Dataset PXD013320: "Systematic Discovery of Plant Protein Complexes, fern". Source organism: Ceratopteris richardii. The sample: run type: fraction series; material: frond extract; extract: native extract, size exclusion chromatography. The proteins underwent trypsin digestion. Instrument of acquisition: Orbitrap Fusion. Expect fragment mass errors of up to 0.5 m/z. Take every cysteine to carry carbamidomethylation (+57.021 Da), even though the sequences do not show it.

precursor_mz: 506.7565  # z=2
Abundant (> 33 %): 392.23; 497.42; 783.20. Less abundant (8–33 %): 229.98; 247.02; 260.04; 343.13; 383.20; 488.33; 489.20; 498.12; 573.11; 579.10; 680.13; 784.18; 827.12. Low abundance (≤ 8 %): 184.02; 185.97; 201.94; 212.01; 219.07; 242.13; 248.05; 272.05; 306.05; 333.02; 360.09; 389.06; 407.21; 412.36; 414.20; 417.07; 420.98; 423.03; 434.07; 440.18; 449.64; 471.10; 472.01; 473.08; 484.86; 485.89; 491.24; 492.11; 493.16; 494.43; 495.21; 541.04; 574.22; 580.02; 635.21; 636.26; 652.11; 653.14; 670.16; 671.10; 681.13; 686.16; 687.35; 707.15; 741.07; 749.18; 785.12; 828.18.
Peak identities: y_2 272.05, y_3 343.13, y_5 573.11, y_6 686.16, y_7 783.20, y_7++ 392.23, b_2 229.98, b_4 440.18, b_5 541.04, b_6 670.16, b_7 741.07, y_7-H2O++ 383.20, b_2-H2O 212.01, b_4-NH3 423.03, b_6-H2O 652.11, b_6-NH3 653.14, a_2 201.94, p-H2O++ 497.42, y_5 isotope 574.22, b_6 isotope 671.10, y_7 isotope 784.18
Possible peptides:
1) NDPLTEAPR	high
PTMs: none
Calculated mass: 1011.4985 Da
Error: -0.1 ppm
Share of listed intensity explained: 57%
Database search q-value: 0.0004
Protein: NADH:flavin oxidoreductase/NADH oxidase N-terminal domain-containing protein (KP509_34G043100, A0A8T2QKV0)
Location: 31-39
Residues whose order the peaks leave open: N1-D2, P8-R9